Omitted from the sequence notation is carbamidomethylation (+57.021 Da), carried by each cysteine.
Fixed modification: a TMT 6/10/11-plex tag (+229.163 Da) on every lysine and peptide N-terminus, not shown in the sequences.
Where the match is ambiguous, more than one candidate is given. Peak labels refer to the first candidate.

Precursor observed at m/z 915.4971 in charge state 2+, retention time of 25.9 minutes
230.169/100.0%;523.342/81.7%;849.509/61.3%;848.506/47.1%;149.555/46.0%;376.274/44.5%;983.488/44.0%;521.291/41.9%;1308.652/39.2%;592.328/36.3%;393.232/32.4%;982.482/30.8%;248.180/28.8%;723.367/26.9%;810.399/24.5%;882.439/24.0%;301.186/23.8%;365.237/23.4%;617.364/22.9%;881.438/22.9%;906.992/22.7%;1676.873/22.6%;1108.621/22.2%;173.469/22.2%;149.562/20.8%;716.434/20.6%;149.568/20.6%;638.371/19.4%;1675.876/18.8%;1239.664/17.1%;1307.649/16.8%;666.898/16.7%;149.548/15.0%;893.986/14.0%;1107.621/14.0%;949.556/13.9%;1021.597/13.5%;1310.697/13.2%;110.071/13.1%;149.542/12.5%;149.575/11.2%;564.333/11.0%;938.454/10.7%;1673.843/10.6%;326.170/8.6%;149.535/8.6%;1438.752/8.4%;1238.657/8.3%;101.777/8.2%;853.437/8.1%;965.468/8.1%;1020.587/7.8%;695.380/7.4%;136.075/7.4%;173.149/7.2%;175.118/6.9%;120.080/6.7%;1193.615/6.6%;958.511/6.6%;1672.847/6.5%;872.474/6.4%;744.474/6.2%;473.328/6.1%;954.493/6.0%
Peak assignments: intact tag 230.17; y2+ 523.34; y5+ 848.51; y1+ 376.27; b2+ 521.29; b3+ 592.33; b1+ 393.23; b7+ 982.48; b4+ 723.37; b5+ 810.40; b6+ 13C 882.44; a1+ 365.24; b6+ 881.44; y3+ 638.37; b10+ 1307.65; y8+ 1107.62; y6+ 949.56; a3+ 564.33; int(PID) 326.17; y9+ 1238.66; a6+ 853.44; y7+ 1020.59; immonium Y 136.08; immonium F 120.08; a7+ 954.49
Top hit: YQAMSATPIDFK, 99%
Calculated mass: 1828.9799 Da
Share of listed intensity explained: 50%
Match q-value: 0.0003
Taxon: Chaetomium thermophilum
Precursor neutral mass: 1828.980 Da
Order not fixed by the main ion series: P8-I9

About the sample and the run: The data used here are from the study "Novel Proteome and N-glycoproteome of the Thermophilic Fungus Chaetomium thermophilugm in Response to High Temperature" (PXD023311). Species of origin: Thermochaetoides thermophila. Recorded for this sample: strain: CGMCC 3.17990; material: mycelium; medium: CCM medium; time: 3 days growth; temperature: 30, 50 and 55 °C mixed in one TMT set; fraction: 12. Protease for the digest: trypsin. Measured on Q Exactive Plus (HCD).